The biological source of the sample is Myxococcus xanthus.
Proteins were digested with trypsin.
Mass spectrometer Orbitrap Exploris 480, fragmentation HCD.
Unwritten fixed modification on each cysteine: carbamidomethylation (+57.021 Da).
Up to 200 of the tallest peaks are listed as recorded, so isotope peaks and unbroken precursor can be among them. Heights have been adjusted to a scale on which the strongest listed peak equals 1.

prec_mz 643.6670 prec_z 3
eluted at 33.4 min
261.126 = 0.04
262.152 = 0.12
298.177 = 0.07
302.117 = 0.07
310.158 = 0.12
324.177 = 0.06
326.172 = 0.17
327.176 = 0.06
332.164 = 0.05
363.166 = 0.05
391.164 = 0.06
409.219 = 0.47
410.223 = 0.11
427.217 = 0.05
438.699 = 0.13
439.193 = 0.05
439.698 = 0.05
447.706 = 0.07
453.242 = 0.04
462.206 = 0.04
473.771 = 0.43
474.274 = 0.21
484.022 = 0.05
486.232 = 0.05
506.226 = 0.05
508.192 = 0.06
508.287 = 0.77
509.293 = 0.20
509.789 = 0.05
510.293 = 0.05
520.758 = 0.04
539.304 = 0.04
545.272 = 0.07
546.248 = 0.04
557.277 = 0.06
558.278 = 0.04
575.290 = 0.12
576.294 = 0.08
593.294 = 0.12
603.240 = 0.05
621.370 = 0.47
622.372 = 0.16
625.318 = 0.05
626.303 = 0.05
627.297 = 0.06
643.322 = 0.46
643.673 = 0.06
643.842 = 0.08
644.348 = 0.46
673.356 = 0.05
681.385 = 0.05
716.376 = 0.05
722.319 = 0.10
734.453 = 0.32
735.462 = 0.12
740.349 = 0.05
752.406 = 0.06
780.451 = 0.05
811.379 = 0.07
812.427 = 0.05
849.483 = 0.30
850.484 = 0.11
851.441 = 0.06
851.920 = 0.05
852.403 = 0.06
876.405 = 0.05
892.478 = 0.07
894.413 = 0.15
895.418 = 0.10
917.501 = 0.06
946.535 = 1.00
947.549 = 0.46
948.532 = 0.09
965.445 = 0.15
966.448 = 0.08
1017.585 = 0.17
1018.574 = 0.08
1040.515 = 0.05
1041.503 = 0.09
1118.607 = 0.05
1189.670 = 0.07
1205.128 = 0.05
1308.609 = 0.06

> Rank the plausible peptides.
SGTYALM(ox)ATAPDLLVFSR
Confidence: almost certain

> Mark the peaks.
| m/z | ion |
|---|---|
| 261.13 | LM(ox) internal |
| 262.15 | y(2) |
| 326.17 | PDL internal |
| 327.18 | PDL internal isotope |
| 332.16 | ALM(ox) internal |
| 391.16 | b(4)-18 |
| 409.22 | y(3) |
| 410.22 | y(3) isotope |
| 462.21 | b(5)-18 |
| 473.77 | y(8)^2 |
| 474.27 | y(8)^2 isotope |
| 508.29 | y(4) |
| 509.29 | y(4) isotope |
| 510.29 | y(4) 2nd isotope |
| 575.29 | b(6)-18 |
| 576.29 | b(6)-18 isotope |
| 593.29 | b(6) |
| 621.37 | y(5) |
| 622.37 | y(5) isotope |
| 716.38 | y(13)-18^2 |
| 722.32 | b(7)-18 |
| 734.45 | y(6) |
| 735.46 | y(6) isotope |
| 752.41 | y(14)-17^2 |
| 811.38 | b(8) |
| 849.48 | y(7) |
| 850.48 | y(7) isotope |
| 894.41 | b(9)-18 |
| 895.42 | b(9)-18 isotope |
| 946.54 | y(8) |
| 965.45 | b(10)-18 |
| 966.45 | b(10)-18 isotope |
| 1017.59 | y(9) |
| 1118.61 | y(10) |
| 1189.67 | y(11) |
| 1308.61 | b(13) |

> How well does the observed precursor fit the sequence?
Expected m/z 643.6644; deviation +4.1 ppm.

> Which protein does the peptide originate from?
PatA-like N-terminal domain-containing protein (BHS09_26035, A0AAE6G375), residues 75 to 92; it is shared, with other genes numbering 1.